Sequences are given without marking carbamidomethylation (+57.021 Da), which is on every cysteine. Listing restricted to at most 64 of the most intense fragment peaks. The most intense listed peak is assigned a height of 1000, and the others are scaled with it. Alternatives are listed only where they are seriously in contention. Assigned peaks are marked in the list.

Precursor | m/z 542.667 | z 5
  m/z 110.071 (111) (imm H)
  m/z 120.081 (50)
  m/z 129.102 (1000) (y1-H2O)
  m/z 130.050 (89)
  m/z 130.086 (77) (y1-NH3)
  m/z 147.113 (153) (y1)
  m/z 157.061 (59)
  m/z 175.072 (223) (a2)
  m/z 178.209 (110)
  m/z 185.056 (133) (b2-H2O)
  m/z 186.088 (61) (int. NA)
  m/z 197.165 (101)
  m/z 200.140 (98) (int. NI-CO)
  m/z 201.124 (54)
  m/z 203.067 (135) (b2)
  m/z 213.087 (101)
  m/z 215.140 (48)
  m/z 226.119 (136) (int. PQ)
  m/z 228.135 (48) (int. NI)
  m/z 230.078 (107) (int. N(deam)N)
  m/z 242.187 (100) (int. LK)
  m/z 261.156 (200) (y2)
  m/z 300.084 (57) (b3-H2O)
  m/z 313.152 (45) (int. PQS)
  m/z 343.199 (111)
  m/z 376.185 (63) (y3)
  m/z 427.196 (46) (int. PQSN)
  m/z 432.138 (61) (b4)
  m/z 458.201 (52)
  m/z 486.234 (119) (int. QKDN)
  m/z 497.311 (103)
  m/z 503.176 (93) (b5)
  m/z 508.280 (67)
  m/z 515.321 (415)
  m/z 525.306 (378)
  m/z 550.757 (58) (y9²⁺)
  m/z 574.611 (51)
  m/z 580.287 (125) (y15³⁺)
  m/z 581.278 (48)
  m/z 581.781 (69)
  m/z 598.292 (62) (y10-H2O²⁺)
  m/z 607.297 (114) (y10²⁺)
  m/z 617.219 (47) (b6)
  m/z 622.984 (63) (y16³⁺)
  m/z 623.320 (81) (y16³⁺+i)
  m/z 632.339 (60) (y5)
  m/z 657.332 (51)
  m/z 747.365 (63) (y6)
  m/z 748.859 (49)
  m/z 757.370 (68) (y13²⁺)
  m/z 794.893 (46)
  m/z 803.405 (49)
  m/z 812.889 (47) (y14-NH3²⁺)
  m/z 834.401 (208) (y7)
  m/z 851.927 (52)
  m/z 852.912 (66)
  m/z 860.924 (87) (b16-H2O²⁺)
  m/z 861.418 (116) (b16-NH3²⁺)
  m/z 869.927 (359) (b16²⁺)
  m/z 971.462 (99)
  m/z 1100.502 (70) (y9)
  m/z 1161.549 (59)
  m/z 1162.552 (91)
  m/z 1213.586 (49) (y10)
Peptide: DSN(deam)NANILKPQSNVLEHSDQKDNK - 70%; else DSNN(deam)ANILKPQSNVLEHSDQKDNK - 30%
These differ only in where the modification sits.
Neutral mass: 2708.299 Da

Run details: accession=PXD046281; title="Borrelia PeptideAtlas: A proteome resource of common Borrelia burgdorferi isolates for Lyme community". Sample organism: Borreliella burgdorferi.